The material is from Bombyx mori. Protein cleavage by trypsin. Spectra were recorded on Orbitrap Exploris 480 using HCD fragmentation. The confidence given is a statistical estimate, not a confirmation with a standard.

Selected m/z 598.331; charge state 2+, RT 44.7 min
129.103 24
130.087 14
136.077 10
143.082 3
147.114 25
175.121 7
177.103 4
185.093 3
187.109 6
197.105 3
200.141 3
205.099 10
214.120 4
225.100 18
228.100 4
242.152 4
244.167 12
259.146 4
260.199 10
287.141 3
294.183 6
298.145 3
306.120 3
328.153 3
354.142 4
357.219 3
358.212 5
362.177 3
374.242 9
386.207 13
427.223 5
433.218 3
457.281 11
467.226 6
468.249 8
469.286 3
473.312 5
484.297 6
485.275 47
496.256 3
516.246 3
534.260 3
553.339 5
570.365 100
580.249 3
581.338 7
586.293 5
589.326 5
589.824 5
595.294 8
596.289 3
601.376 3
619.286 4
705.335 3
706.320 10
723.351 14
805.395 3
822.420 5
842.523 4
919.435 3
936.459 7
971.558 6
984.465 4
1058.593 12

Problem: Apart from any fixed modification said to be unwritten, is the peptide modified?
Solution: Modifications to report: none.

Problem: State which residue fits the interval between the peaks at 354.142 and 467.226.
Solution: Between the peaks lies a gap of 113.084, matching leucine or isoleucine (L/I), for which the residue mass is 113.084.

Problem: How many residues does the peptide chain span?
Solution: Peptide length = 10 residues.

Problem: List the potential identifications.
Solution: HSELQQVNLK 99%

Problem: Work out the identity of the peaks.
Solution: y1-H2O (129.103), y1-NH3 (130.087), y1 (147.114), a2 (197.105), b2 (225.100), y2 (260.199), b5^2+ (298.145), b3 (354.142), y3-NH3 (357.219), b6^2+ (362.177), y3 (374.242), b4 (467.226), y4 (473.312), p-H2O^2+ (589.326), p-NH3^2+ (589.824), b5 (595.294), y5 (601.376), b6-H2O (705.335), b6-NH3 (706.320), b6 (723.351), b7-NH3 (805.395), b7 (822.420), y7 (842.523), b8-NH3 (919.435), b8 (936.459), y8 (971.558), y9 (1058.593)

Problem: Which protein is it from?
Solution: Coatomer subunit beta' (100379187, A0A8R2C5D3), residues 320 to 329; the same sequence is also encoded elsewhere (other genes: 1).

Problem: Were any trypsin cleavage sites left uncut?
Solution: No site was missed.

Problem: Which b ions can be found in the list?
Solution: b2, b3, b4, b5, b6, b7 and b8.

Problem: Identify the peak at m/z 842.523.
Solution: The peak at m/z 842.523 is the ion y7, which here means the last 7 residues (LQQVNLK), charge 1+.